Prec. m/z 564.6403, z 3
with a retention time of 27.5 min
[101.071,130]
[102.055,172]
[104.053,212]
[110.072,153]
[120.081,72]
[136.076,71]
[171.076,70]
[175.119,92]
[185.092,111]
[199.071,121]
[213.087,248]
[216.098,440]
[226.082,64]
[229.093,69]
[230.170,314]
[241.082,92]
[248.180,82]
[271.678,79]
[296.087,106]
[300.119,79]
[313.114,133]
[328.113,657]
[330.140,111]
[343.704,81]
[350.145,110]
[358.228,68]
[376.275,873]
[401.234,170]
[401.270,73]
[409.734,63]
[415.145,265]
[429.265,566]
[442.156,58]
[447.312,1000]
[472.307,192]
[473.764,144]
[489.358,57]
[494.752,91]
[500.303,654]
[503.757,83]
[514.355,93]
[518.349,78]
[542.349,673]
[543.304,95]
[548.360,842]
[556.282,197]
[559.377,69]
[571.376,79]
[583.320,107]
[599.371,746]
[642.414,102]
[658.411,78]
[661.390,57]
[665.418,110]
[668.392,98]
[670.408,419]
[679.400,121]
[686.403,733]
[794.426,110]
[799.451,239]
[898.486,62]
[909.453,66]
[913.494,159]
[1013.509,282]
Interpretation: [TMT6plex]-GNVVSPDDMTAK[TMT6plex], confident, 99%
Molecular formula: C66[13C]8H124N16[15N]2O24S
Precursor error: +1.5 ppm
Matched intensity: 59%
Backbone bonds with an ion: 10 of 11
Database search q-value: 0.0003
Protein match: Leucine--tRNA ligase (leuS, A0ABX6NDF9)
Neutral mass: 1690.899 Da
Labelled peaks: 104.053 -> immonium M, 185.092 -> int SP, 213.087 -> int PD, 230.170 -> intact tag, 300.119 -> int SPD, 328.113 -> int PDD, 376.275 -> y1, 401.234 -> b2, 415.145 -> int SPDD, 447.312 -> y2, 472.307 -> a3, 494.752 -> y7-H2O++, 500.303 -> b3, 503.757 -> y7++, 548.360 -> y3, 571.376 -> a4, 599.371 -> b4, 658.411 -> a5, 661.390 -> y4-H2O, 668.392 -> b5-H2O, 679.400 -> y4, 686.403 -> b5, 794.426 -> y5, 898.486 -> b7, 909.453 -> y6, 1013.509 -> b8

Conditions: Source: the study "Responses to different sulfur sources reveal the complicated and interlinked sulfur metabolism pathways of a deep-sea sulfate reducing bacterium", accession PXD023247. Species sampled: Oceanidesulfovibrio marinus. The peptides come from proteins digested with trypsin. Setup: Q Exactive Plus, HCD.